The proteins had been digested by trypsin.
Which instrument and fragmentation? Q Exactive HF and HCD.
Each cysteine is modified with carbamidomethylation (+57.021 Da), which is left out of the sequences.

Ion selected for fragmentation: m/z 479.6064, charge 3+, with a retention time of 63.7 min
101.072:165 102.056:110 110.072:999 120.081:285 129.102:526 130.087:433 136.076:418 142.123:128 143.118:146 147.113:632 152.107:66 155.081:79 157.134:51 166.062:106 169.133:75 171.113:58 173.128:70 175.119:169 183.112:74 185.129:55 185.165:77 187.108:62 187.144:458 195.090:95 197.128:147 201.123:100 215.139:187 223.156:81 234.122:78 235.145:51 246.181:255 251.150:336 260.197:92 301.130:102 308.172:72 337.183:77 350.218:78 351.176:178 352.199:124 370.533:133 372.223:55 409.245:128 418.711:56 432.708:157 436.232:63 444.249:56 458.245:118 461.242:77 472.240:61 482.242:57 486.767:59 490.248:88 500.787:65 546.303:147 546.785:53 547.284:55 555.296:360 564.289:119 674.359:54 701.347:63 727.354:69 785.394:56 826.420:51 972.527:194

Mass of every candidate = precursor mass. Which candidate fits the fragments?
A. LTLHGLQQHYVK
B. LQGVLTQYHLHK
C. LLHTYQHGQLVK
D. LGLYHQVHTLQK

A
The number of matched b and y ions is 9 for A, 1 for B, 4 for C and 2 for D.

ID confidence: confident, 99%
Assigned peaks:
101.072 Q immonium
110.072 H immonium
129.102 y1-H2O
130.087 y1-NH3
136.076 Y immonium
143.118 internal GL-CO
147.113 y1
171.113 internal GL
187.144 a2
197.128 b2-H2O
215.139 b2
223.156 internal LH-CO
246.181 y2
251.150 internal LH
301.130 internal HY
308.172 internal LHG
352.199 internal TLH
370.533 y9³⁺
409.245 y3
436.232 internal HGLQ
486.767 y8²⁺
546.303 y4
546.785 y9-NH3²⁺
547.284 y9-NH3²⁺ 13C
555.296 y9²⁺
674.359 y5
785.394 y6-NH3
972.527 y8